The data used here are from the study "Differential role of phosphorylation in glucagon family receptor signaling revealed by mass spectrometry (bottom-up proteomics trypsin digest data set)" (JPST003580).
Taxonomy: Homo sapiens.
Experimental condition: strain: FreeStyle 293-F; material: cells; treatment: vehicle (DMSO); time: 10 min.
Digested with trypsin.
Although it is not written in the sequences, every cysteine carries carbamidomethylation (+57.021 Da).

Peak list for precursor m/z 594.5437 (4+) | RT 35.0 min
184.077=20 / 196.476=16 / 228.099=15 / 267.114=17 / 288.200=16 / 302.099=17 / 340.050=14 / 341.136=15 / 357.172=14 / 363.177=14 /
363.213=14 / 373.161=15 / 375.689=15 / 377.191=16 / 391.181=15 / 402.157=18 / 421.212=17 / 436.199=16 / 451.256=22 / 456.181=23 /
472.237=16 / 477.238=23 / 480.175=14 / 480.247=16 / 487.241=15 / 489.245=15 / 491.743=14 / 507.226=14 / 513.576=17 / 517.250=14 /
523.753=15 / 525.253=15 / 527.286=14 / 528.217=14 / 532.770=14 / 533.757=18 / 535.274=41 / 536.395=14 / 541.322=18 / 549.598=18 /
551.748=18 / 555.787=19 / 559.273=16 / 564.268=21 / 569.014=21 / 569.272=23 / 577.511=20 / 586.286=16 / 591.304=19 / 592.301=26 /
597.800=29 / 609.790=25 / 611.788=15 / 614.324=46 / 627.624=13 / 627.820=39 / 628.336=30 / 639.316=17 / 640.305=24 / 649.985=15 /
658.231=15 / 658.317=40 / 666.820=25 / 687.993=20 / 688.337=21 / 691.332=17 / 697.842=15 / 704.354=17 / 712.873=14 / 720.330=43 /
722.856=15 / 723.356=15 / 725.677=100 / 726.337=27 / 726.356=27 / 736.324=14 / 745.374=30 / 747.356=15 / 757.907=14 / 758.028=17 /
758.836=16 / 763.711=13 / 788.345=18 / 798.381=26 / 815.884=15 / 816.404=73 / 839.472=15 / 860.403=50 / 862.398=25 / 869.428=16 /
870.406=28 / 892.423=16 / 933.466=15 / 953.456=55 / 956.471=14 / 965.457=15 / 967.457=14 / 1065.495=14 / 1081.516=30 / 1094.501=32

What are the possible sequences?
SLNNFRAEQPHQHAMYYLR - almost certain, 99%

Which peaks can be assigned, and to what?
- 288.200: y2 +LR
- 451.256: y3 +Y
- 614.324: y4 +Y
- 816.404: y6 +AM
- 953.456: y7 +H
- 477.238: y7^2
- 1081.516: y8 +Q
- 609.790: y9^2 +H
- 658.317: y10^2 +P
- 725.677: y17^3
- 815.884: b14^2
- 965.457: y15-NH3^2
- 363.177: int QPH
- 489.245: int LNNF

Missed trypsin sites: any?
1 found, after R6.

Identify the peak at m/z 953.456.
That peak, m/z 953.456, is y7: the last 7 residues (HAMYYLR), charge 1+.

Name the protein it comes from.
Insulin-degrading enzyme (IDE, P14735), residues 669 to 687.

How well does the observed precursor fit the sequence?
A theoretical m/z of 594.5420 puts the error at +2.8 ppm.